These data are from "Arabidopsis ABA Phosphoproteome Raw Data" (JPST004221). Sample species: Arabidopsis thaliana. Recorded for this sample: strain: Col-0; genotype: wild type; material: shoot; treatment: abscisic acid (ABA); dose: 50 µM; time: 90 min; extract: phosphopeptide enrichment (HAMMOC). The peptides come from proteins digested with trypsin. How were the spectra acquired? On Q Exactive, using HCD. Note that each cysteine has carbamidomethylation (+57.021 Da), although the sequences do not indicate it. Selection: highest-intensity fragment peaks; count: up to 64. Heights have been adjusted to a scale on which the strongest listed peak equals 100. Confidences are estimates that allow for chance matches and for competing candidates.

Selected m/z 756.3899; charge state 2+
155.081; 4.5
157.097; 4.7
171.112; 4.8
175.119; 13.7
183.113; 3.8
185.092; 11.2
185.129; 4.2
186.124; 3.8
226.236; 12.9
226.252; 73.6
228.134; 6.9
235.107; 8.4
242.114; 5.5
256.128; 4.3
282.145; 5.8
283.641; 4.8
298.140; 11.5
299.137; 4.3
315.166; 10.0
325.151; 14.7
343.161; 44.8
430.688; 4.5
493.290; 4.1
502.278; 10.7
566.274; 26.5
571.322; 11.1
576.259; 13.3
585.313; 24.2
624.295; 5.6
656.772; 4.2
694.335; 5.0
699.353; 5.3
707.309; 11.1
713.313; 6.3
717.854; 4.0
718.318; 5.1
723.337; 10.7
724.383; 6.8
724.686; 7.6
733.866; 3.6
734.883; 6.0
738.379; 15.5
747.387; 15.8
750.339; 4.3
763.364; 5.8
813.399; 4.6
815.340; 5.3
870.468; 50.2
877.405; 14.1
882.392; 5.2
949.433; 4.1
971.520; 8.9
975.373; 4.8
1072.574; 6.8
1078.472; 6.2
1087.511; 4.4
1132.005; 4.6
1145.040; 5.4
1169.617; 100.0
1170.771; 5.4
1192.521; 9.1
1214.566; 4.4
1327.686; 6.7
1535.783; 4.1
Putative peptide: SPGTPTTPTTPTTPR - 99%
Molecular formula: C64H106N18O24 | Mass error: +1.7 ppm | Matched intensity: 47% | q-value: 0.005 | Neutral mass: 1510.765 Da | Specificity: one end was not made by the enzyme | Residues whose order the peaks leave open: S1-P2, P8-T10, P11-P14
Marked peaks:
155.081; 4.5 [int. PG]
157.097; 4.7 [a2]
171.112; 4.8 [?]
175.119; 13.7 [y1]
183.113; 3.8 [?]
185.092; 11.2 [b2]
185.129; 4.2 [?]
186.124; 3.8 [?]
226.236; 12.9 [?]
226.252; 73.6 [?]
228.134; 6.9 [?]
235.107; 8.4 [?]
242.114; 5.5 [b3]
256.128; 4.3 [int. PGT]
282.145; 5.8 [?]
283.641; 4.8 [?]
298.140; 11.5 [?]
299.137; 4.3 [?]
315.166; 10.0 [a4]
325.151; 14.7 [b4-H2O]
343.161; 44.8 [b4]
430.688; 4.5 [?]
493.290; 4.1 [?]
502.278; 10.7 [?]
566.274; 26.5 [?]
571.322; 11.1 [y5]
576.259; 13.3 [?]
585.313; 24.2 [y11^2]
624.295; 5.6 [b7-H2O]
656.772; 4.2 [?]
694.335; 5.0 [?]
699.353; 5.3 [?]
707.309; 11.1 [?]
713.313; 6.3 [?]
717.854; 4.0 [?]
718.318; 5.1 [?]
723.337; 10.7 [?]
724.383; 6.8 [?]
724.686; 7.6 [?]
733.866; 3.6 [?]
734.883; 6.0 [?]
738.379; 15.5 [?]
747.387; 15.8 [prec-H2O^2]
750.339; 4.3 [?]
763.364; 5.8 [?]
813.399; 4.6 [?]
815.340; 5.3 [?]
870.468; 50.2 [y8]
877.405; 14.1 [?]
882.392; 5.2 [?]
949.433; 4.1 [?]
971.520; 8.9 [y9]
975.373; 4.8 [?]
1072.574; 6.8 [y10]
1078.472; 6.2 [?]
1087.511; 4.4 [?]
1132.005; 4.6 [?]
1145.040; 5.4 [?]
1169.617; 100.0 [y11]
1170.771; 5.4 [?]
1192.521; 9.1 [?]
1214.566; 4.4 [?]
1327.686; 6.7 [y13]
1535.783; 4.1 [?]